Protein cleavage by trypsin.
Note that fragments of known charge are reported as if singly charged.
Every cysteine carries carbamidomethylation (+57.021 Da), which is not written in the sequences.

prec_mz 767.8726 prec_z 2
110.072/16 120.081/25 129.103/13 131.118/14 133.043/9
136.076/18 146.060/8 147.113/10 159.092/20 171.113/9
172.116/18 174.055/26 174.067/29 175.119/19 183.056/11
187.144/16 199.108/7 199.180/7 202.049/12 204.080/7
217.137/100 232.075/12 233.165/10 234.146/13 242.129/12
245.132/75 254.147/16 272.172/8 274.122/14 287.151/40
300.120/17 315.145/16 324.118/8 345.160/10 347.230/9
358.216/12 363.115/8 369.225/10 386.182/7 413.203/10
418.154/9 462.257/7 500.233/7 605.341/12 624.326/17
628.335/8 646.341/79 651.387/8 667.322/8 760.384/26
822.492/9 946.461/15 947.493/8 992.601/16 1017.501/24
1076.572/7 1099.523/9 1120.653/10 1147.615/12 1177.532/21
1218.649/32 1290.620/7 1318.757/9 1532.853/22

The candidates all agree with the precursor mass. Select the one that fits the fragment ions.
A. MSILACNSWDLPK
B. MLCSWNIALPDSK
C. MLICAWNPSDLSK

Answer C: MLICAWNPSDLSK. A count of matched b and y ions gives 1 for A, 4 for B and 12 for C.

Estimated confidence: 99%
Interpreted peaks: 217.137 a2+, 646.341 y6+, 245.132 b2+, 760.384 y7+, 1017.501 y9+, 1177.532 y10+, 159.092 Imm-W, 300.120 int PSD, 946.461 y8+, 129.103 y1-H2O+, 234.146 y2+, 358.216 b3+, 147.113 y1+, 345.160 int ICA, 413.203 int PSDL, 347.230 y3+, 418.154 int CAW, 133.043 Imm-C(cam), 628.335 y6-H2O+, 500.233 b4-H2O+, 462.257 y4+, 1290.620 y11+